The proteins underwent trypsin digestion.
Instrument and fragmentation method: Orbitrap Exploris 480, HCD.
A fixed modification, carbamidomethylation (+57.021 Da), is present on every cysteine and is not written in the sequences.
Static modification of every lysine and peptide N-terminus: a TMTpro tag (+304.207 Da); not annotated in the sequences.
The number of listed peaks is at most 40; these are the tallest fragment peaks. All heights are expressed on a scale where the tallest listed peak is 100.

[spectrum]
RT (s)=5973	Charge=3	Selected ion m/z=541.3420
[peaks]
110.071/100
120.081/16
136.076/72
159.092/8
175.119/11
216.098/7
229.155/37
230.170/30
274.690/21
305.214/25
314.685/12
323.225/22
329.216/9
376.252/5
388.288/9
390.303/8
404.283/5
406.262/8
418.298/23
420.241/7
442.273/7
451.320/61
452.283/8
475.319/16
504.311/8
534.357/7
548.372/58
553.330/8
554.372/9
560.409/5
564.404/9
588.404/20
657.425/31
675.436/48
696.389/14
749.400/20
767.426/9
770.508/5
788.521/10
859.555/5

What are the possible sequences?
LGLSLATNPK
Certainty: almost certain, 99%

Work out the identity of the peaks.
451.320,y1 +K
548.372,y2 +P
274.690,y2++
418.298,b1 +L
475.319,b2 +G
588.404,b3 +L
675.436,b4 +S
788.521,b5 +L
859.555,b6 +A
657.425,b4-H2O
770.508,b5-H2O
390.303,a1
560.409,a3
305.214,whole tag

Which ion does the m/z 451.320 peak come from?
At m/z 451.320 the ion is y1, which denotes the last residue (K), charge 1+.

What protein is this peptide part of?
Integrin alpha-11 (ITGA11, Q9UKX5), residues 105 to 114.

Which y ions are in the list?
y1 and y2.

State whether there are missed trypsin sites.
No.